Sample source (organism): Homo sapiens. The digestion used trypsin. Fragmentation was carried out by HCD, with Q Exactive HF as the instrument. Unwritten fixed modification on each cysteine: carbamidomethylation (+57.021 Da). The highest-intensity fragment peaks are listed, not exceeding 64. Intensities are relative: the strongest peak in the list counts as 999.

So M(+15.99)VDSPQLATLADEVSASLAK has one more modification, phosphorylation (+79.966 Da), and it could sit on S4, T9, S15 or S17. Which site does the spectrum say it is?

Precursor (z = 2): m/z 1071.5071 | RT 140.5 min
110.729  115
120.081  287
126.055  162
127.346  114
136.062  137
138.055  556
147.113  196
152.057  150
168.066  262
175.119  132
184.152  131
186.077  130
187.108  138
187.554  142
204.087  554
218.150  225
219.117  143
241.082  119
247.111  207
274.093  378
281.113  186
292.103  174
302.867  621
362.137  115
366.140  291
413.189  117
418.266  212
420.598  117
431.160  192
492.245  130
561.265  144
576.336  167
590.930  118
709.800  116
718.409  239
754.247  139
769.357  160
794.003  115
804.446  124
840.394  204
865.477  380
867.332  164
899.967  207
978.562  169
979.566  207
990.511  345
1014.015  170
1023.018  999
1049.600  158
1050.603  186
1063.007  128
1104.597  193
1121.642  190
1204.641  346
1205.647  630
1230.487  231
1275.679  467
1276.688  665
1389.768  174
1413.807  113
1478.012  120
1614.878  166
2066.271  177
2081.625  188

Site = S4; peptide = M(+15.99)VDS(+79.97)PQLATLADEVSASLAK. With the modification on S4 there is a fit to b7 at 867.332, y12 at 1204.641 and y13 at 1275.679; with it on T9 there is not. ion(s): y10 at 990.511, y12 at 1204.641 and y13 at 1275.679 | fits: S4 | does not fit: S15. A fit to y10 at 990.511, y12 at 1204.641 and y13 at 1275.679 is obtained with S4 and not with S17.

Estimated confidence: confident
Matched peaks: {"y1": 147.11, "y2": 218.15, "a2": 219.12, "b2": 247.11, "b3": 362.14, "y4": 418.27, "b4-H3PO4": 431.16, "y6": 576.34, "b6": 754.25, "b7-H3PO4": 769.36, "y8": 804.45, "b8-H3PO4": 840.39, "b7": 867.33, "y10": 990.51, "y12": 1204.64, "y13": 1275.68, "y13 isotope": 1276.69}